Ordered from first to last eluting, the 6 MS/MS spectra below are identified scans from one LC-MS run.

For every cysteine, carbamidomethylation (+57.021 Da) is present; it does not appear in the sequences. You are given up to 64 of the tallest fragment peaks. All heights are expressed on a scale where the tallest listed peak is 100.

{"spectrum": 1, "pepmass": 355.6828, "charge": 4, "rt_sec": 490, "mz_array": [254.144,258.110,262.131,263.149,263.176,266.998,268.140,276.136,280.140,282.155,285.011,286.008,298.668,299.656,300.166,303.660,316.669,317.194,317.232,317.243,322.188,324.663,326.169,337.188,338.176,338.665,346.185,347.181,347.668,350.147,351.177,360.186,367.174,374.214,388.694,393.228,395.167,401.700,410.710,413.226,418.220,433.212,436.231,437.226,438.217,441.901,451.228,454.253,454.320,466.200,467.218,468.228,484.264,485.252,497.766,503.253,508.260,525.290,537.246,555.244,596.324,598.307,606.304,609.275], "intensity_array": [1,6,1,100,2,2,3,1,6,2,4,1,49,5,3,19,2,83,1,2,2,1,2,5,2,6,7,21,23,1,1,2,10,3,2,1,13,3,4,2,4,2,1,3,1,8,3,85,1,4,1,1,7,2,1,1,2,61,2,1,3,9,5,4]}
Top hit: AHGREPATPEQAR
Probability correct: 0.90
Competing matches: n/a
Interpreted peaks: {"374.214": "y3", "503.253": "y4", "351.177": "y6²⁺", "606.304": "y11²⁺", "303.660": "y11⁴⁺", "276.136": "b5²⁺", "324.663": "b6²⁺", "360.186": "b7²⁺", "410.710": "b8²⁺", "485.252": "y4-H2O", "401.700": "b8-H2O²⁺"}

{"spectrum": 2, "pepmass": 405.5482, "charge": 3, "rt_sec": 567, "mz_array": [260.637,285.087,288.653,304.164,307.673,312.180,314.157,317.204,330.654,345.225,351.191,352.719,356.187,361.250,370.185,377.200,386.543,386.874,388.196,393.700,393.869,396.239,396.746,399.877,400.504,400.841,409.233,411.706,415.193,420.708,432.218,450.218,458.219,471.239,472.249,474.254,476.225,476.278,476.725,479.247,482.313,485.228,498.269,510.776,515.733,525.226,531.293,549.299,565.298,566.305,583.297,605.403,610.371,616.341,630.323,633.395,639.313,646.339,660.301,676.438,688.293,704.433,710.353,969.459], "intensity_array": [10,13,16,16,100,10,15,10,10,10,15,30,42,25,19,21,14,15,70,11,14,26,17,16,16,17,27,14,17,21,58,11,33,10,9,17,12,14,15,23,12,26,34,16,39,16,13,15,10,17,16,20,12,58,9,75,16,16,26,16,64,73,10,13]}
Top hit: GHRQPYTEVK
Probability correct: 0.90
Competing matches: n/a
Interpreted peaks: {"476.278": "y4", "510.776": "y8²⁺", "351.191": "b3", "479.247": "b4", "288.653": "b5²⁺", "370.185": "b6²⁺", "420.708": "b7²⁺", "969.459": "b8", "485.228": "b8²⁺", "411.706": "b7-H2O²⁺", "476.225": "b8-H2O²⁺", "399.877": "precursor-NH3³⁺"}

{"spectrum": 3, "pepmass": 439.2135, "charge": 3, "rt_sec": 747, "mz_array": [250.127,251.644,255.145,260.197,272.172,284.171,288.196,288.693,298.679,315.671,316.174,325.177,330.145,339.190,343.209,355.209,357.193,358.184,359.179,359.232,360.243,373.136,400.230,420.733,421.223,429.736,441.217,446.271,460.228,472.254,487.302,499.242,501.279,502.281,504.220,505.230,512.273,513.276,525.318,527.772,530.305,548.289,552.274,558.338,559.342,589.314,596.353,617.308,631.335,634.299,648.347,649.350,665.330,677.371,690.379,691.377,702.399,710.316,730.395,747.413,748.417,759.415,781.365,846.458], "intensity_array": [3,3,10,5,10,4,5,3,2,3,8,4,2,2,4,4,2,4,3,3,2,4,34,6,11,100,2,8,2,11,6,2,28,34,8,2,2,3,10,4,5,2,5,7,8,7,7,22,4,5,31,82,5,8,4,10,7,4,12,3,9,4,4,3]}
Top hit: NEEPSYAGLAHK
Probability correct: 0.90
Competing matches: n/a
Interpreted peaks: {"284.171": "y2", "355.209": "y3", "525.318": "y5", "596.353": "y6", "298.679": "y6²⁺", "759.415": "y7", "472.254": "y9²⁺", "358.184": "y10³⁺", "373.136": "b3", "527.772": "y10-H2O²⁺"}
Probably co-isolated: QVFTGAPR, 2+, precursor 438.24. Ions: y2 272.172, y3 343.209, y4 400.230, y5 501.279, y6 648.347, y7 747.413

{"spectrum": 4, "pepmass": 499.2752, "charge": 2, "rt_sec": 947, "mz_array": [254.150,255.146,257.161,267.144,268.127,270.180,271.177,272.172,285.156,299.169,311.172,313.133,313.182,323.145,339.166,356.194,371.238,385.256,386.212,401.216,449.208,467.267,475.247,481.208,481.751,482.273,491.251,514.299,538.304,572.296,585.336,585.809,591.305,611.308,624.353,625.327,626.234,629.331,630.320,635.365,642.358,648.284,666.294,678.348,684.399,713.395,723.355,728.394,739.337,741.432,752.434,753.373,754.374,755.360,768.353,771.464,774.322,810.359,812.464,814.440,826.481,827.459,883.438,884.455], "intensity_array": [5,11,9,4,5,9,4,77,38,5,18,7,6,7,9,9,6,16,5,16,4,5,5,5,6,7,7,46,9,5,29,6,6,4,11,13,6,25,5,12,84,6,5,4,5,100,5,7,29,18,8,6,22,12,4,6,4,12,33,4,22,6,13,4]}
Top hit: GNLAQLEPR
Probability correct: 0.99
Competing matches: n/a
Interpreted peaks: {"272.172": "y2", "401.216": "y3", "514.299": "y4", "642.358": "y5", "713.395": "y6", "826.481": "y7", "285.156": "b3", "356.194": "b4", "255.146": "y2-NH3", "624.353": "y5-H2O", "625.327": "y5-NH3", "267.144": "b3-H2O", "268.127": "b3-NH3", "339.166": "b4-NH3", "257.161": "a3"}

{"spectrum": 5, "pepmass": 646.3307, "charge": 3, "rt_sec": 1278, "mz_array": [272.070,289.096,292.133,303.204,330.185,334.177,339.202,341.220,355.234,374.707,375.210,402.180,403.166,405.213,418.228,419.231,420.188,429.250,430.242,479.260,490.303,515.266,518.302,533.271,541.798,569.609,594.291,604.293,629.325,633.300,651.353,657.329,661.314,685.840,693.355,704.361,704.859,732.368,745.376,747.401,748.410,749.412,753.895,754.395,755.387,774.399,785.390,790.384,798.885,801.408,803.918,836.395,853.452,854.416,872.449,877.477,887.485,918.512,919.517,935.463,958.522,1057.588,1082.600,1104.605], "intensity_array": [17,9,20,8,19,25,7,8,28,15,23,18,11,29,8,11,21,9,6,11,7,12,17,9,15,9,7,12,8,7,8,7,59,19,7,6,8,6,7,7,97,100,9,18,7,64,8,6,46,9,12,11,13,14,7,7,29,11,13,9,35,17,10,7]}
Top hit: VLQPEGPSDHAIVDFNAK
Probability correct: 0.90
Competing matches: n/a
Interpreted peaks: {"479.260": "y4", "594.291": "y5", "693.355": "y6", "877.477": "y8", "657.329": "y12²⁺", "685.840": "y13²⁺", "798.885": "y15²⁺", "341.220": "b3", "430.242": "y8-H2O²⁺", "790.384": "y15-NH3²⁺", "704.361": "b7-NH3"}
Probably co-isolated: VMVVVSDTGQGIPPEHLR, 3+, precursor 645.34. Ions: b3 330.185, b4 429.250, y5 651.353, y6 748.410, y8 918.512

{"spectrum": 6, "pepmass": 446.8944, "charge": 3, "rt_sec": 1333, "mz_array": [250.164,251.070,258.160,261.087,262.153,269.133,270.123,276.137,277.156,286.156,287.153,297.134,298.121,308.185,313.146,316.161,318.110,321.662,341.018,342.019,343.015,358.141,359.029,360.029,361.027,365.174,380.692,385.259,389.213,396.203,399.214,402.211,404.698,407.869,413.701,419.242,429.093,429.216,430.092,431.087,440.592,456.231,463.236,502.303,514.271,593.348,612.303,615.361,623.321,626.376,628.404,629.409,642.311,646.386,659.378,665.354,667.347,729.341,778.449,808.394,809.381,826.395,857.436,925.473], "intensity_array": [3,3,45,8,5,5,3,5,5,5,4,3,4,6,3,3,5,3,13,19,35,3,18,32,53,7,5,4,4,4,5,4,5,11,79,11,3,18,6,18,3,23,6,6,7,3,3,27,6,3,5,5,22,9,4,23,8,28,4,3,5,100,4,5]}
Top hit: VQWVPSWGHSR
Probability correct: 0.98
Competing matches: n/a
Interpreted peaks: {"262.153": "y2", "399.214": "y3", "456.231": "y4", "642.311": "y5", "321.662": "y5²⁺", "729.341": "y6", "365.174": "y6²⁺", "826.395": "y7", "413.701": "y7²⁺", "925.473": "y8", "463.236": "y8²⁺", "313.146": "y5-NH3²⁺", "808.394": "y7-H2O", "404.698": "y7-H2O²⁺", "396.203": "b3-H2O"}

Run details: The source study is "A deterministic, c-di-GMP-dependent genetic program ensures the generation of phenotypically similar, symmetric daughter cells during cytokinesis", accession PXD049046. The sample originates from Myxococcus xanthus. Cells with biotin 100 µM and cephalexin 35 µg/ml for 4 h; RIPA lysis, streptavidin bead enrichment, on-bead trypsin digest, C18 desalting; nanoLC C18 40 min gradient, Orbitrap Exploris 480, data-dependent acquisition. Sample conditions: material: cells; treatment: biotin 100 µM and cephalexin 35 µg/ml; time: 4 h; medium: 1% CTT liquid medium; extract: streptavidin enrichment of biotinylated proteins, on-bead tryptic digest. The protease here was trypsin. MS instrument: Orbitrap Exploris 480 | fragmentation: HCD.